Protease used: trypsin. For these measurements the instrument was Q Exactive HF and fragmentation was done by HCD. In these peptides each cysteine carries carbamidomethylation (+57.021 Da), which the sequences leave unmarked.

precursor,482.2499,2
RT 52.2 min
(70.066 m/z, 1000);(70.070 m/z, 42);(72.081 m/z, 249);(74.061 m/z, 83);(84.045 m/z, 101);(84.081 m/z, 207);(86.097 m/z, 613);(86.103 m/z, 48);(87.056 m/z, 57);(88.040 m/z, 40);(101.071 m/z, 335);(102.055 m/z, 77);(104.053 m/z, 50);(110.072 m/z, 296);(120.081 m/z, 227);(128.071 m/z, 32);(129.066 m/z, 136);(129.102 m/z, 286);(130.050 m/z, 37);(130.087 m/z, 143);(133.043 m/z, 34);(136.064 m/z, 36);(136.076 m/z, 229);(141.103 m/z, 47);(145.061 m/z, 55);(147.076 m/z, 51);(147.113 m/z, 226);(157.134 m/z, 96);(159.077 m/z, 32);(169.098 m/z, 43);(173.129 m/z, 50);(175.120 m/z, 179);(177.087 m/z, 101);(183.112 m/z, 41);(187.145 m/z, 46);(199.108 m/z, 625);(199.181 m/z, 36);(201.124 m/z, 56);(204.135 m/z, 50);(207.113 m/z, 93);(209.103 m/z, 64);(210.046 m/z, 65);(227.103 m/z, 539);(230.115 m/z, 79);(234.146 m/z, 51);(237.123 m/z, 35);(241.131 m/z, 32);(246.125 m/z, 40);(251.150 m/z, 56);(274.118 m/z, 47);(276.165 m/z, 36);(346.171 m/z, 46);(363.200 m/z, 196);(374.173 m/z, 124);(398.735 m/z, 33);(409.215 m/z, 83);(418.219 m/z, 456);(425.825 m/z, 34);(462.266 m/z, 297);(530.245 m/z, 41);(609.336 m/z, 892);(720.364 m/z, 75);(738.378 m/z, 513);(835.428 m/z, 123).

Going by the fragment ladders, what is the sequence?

Precursor: m/z 482.2499; charge: 2+; neutral mass: 962.485 Da.

Starting from water plus a proton (19.018), the y series reads from the C-terminus:
y1 175.120: +156.102 = R
y2 276.165: +101.045 = T
y3 363.200: +87.035 = S
y4 462.266: +99.066 = V
y5 609.336: +147.070 = F
y6 738.378: +129.042 = E
y7 835.428: +97.050 = P
From the final y ion to the whole peptide (MH+): 128.06 = a gap that could be Q, or A + G

Reading, N- to C-terminus: (128.06 Da)PEFVSTR (unresolved stretches are given as masses).

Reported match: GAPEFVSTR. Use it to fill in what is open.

GA accounts for the 128.06 gap (calc. 128.059).
Total: 962.482 Da calculated, 962.485 Da from the precursor.

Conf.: very high, 99%
Assignments: 175.120 = y1, 276.165 = y2, 363.200 = y3, 462.266 = y4, 609.336 = y5, 738.378 = y6, 835.428 = y7, 418.219 = y7++, 129.066 = b2, 346.171 = y3-NH3, 720.364 = y6-H2O, 409.215 = y7-H2O++, 101.071 = a2, 141.103 = AP-CO internal, 169.098 = AP internal, 199.108 = PE-CO internal, 227.103 = PE internal, 374.173 = PEF internal, 70.066 = imm(P), 72.081 = imm(V), 74.061 = imm(T), 84.045 = imm(E-H2O), 102.055 = imm(E), 120.081 = imm(F)